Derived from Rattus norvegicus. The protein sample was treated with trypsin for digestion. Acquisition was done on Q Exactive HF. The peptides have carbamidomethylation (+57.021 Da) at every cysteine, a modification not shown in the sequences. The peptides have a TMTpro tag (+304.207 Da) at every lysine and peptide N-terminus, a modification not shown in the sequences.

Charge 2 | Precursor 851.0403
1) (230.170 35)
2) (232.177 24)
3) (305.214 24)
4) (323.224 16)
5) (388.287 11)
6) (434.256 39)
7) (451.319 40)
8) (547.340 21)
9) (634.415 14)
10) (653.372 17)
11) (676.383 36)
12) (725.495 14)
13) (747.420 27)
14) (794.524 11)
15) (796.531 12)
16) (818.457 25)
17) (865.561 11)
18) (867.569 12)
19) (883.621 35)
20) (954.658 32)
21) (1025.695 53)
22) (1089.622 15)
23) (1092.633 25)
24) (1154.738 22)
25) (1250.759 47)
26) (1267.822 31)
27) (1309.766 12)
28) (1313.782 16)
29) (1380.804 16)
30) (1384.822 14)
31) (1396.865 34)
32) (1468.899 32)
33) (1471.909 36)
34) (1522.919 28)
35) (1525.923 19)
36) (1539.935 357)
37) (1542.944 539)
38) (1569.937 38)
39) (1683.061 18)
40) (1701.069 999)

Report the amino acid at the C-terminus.
It is lysine (K).

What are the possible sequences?
ELEAAKK
Estimated confidence: 99%

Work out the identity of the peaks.
451.32 y1 | 883.62 y2 | 954.66 y3 | 1025.70 y4 | 1154.74 y5 | 1267.82 y6 | 634.42 y6++ | 434.26 b1 | 547.34 b2 | 676.38 b3 | 747.42 b4 | 818.46 b5 | 1250.76 b6 | 1701.07 p | 305.21 whole tag

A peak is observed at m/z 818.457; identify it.
It is b5 at m/z 818.457: the first 5 residues (ELEAA), charge 1+.

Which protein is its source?
Protein kinase C and casein kinase substrate in neurons protein 1 (Pacsin1, Q9Z0W5), residues 149 to 155 (shared; other genes: 2).

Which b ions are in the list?
b1, b2, b3, b4, b5 and b6.

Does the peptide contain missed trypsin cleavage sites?
The sequence shows 1: after K6.